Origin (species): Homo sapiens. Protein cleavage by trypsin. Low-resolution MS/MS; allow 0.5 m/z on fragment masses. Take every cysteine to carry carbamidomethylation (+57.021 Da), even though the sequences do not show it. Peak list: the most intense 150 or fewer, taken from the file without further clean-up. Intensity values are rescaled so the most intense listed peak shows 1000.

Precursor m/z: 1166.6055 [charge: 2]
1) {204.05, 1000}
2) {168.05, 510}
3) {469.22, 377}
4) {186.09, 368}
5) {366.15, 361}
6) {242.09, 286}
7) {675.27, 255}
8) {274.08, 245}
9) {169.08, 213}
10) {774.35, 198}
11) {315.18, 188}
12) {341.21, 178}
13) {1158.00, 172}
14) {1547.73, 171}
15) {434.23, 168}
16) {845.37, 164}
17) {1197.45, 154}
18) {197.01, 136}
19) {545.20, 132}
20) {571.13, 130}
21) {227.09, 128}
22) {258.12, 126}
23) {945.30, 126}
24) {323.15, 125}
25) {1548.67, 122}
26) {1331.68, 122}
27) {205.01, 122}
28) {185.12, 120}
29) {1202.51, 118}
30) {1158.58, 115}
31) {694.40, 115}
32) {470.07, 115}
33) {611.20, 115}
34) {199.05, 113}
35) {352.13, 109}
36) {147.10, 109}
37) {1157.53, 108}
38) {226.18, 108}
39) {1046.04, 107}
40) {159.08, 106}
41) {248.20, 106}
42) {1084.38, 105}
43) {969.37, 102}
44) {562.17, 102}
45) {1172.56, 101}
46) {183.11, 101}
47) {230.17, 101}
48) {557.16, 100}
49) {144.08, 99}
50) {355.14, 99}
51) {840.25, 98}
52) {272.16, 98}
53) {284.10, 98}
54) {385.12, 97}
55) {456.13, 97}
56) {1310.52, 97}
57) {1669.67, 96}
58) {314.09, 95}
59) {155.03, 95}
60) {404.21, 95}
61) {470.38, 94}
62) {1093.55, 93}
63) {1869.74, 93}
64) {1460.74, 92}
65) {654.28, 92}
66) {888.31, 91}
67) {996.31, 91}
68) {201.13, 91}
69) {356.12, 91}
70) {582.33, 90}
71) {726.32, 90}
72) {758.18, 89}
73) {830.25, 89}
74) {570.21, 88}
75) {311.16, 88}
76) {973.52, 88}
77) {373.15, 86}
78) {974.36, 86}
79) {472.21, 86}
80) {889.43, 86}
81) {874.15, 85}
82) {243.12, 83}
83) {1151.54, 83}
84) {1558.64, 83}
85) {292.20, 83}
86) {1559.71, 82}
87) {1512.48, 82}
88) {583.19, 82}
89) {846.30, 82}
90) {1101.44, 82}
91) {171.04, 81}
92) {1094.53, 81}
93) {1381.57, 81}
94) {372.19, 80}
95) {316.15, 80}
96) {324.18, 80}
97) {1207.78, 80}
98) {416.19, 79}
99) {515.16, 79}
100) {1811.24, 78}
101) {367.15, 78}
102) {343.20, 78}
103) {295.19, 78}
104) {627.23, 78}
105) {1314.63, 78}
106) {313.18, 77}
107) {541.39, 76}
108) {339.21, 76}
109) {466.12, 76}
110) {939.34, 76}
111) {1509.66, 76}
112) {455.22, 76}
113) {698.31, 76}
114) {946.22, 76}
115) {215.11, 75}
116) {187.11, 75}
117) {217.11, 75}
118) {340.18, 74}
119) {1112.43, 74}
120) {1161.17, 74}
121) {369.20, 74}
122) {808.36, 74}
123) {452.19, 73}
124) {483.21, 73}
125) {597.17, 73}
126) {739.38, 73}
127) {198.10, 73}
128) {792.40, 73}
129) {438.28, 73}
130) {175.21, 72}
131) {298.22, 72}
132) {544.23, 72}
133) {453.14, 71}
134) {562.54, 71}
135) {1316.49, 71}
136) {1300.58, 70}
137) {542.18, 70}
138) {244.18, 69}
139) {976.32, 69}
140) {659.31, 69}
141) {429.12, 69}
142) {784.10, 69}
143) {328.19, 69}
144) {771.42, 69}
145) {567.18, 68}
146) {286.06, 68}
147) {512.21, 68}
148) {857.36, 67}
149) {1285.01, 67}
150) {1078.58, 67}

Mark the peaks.
y1 147.10
y2 248.20
y3 434.23
y4 562.17
y5 675.27
y6 774.35
y7 845.37
y8 973.52
y10 1202.51
y11 1331.68
y12 1460.74
y13 1547.73
y18++ 1046.04
b2 171.04
b3 242.09
b4 341.21
b5 456.13
b15 1558.64
y3-H2O 416.19
y4-H2O 544.23
y4-NH3 545.20
y11-NH3 1314.63
b4-H2O 323.15
b5-H2O 438.28
b6-H2O 567.18
b7-H2O 654.28
b11-H2O 1112.43
a4 313.18
a6 557.16
prec-H2O++ 1157.53
imm(W) 159.08
y7 iso1 846.30
y13 iso1 1548.67
b15 iso1 1559.71

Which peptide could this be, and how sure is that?
LGAVDESLSEETQKAVLQWTK (confident)

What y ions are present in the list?
y1, y2, y3, y4, y5, y6, y7, y8, y10, y11, y12, y13 and y18.

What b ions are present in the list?
b2, b3, b4, b5 and b15.

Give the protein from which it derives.
ERO1-like protein alpha (ERO1A, Q96HE7), residues 137 to 157.

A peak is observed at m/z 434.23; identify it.
The signal at m/z 434.23 corresponds to y3, namely the last 3 residues (WTK), charge 1+.